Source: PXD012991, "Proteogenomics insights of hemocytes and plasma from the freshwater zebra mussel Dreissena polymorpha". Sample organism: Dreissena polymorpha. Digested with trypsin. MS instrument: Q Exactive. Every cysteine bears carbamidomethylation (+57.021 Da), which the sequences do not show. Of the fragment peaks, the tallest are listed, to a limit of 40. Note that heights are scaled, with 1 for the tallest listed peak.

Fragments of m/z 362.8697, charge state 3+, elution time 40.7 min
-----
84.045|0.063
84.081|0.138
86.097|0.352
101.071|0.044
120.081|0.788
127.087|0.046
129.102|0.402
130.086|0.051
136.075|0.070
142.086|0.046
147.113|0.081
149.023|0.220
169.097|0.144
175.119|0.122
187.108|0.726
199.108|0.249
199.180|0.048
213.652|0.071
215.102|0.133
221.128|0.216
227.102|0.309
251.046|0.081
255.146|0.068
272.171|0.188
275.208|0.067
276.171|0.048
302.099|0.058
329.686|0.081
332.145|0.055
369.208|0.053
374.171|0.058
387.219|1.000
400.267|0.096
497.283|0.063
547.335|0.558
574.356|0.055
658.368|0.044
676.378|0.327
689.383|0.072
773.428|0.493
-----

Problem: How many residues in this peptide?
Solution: Its length is 9 residues.

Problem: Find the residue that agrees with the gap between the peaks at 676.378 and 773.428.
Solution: The distance between the peaks is 97.050, which fits the residue mass of proline (P), 97.053.

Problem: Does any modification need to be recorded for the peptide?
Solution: No, nothing to report.

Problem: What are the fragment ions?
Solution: y1 +R (175.119), y2 +P (272.171), y3 +K (400.267), y4 +F (547.335), y5 +E (676.378), y6 +P (773.428), y6²⁺ (387.219), b2 +VD (215.102), y2-NH3 (255.146), y5-H2O (658.368), y5-H2O²⁺ (329.686), a2 (187.108), int(PE-CO) (199.108), int(PE) (227.102), int(FK) (276.171), int(PEF) (374.171), E-H2O immonium (84.045), K-NH3 immonium (84.081), F immonium (120.081)

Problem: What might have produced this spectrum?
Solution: VDVPEFKPR - high

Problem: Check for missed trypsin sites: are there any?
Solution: Zero.

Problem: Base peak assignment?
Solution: m/z 387.219 is assigned as y6²⁺, that is, the last 6 residues (PEFKPR), charge 2+.

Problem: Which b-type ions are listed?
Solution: b2.

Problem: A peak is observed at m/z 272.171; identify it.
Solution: The ion y2 accounts for m/z 272.171: the last 2 residues (PR), charge 1+.